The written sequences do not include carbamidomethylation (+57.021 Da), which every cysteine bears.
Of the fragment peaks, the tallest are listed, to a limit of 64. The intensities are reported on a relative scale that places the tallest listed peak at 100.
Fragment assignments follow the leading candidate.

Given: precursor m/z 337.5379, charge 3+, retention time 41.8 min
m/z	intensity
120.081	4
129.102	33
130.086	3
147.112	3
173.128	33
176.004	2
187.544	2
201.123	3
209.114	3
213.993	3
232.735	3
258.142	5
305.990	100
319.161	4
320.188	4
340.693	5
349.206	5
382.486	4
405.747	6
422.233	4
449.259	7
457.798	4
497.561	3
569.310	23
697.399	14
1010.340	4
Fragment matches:
147.112  y1+ +K
422.233  y3+ +FQ
569.310  y4+ +F
697.399  y5+ +K
349.206  y5++
405.747  y6++ +L
449.259  y7++ +S
201.123  b2+ +LS
129.102  y1-H2O+
130.086  y1-NH3+
258.142  y2-NH3+
340.693  y5-NH3++
173.128  a2+
120.081  imm. F
Hits: {"LSLKFFQK": "very high"}
PTMs: none
Precursor error: -4.1 ppm
Species: Homo sapiens

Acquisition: The sample was prepared from Homo sapiens. The digesting enzyme was trypsin. MS/MS fragmentation: HCD.